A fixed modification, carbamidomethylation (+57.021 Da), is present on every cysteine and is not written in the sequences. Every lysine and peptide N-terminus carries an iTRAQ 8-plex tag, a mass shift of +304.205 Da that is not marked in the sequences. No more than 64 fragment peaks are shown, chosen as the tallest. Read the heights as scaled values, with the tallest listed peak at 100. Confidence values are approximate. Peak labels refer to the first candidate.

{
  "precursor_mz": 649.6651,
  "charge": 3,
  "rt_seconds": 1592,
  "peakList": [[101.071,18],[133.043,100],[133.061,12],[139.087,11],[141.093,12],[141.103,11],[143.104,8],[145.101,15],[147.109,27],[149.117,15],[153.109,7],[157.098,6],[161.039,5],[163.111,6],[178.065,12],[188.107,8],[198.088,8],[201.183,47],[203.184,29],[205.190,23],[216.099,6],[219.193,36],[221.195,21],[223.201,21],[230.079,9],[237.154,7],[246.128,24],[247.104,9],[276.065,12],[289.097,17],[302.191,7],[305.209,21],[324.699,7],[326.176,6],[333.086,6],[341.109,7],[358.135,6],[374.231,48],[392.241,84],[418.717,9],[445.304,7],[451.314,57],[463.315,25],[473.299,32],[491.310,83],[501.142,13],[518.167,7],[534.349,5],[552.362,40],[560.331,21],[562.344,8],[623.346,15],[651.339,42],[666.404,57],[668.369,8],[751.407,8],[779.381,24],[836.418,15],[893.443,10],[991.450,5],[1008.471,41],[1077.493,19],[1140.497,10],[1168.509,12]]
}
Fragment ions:
m/z 451.314: y1
m/z 552.362: y2
m/z 666.404: y3
m/z 392.241: b1
m/z 491.310: b2
m/z 651.339: b3
m/z 836.418: b5
m/z 893.443: b6
m/z 1008.471: b7
m/z 534.349: y2-H2O
m/z 324.699: y3-H2O²⁺
m/z 473.299: b2-H2O
m/z 463.315: a2
m/z 623.346: a3
m/z 198.088: internal NT-H2O
m/z 216.099: internal NT
m/z 276.065: internal DC
m/z 289.097: internal CQ
m/z 333.086: internal GDC
m/z 358.135: internal QGGD
m/z 101.071: imm. Q
m/z 133.043: imm. C(cam)
m/z 305.209: cleaved tag
Sequences that fit: {"SVCQGGDCINTK": "99%"}
Modifications: only the fixed ones
Chemical formula: C65[13C]14H135N23[15N]2O27S2
Precursor mass error: -3.9 ppm
Bonds covered: 9 of 11
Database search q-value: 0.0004
Order not fixed by the main ion series: Q4-G5, C8-I9

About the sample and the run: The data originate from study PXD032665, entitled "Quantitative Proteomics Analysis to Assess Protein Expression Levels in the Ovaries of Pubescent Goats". This one is from Capra hircus. Experimental condition: strain: Anhui white goat; material: ovary; itraq mix: prepubertal and pubertal ovaries. Peptides were produced with trypsin as the protease. Recorded on Q Exactive HF.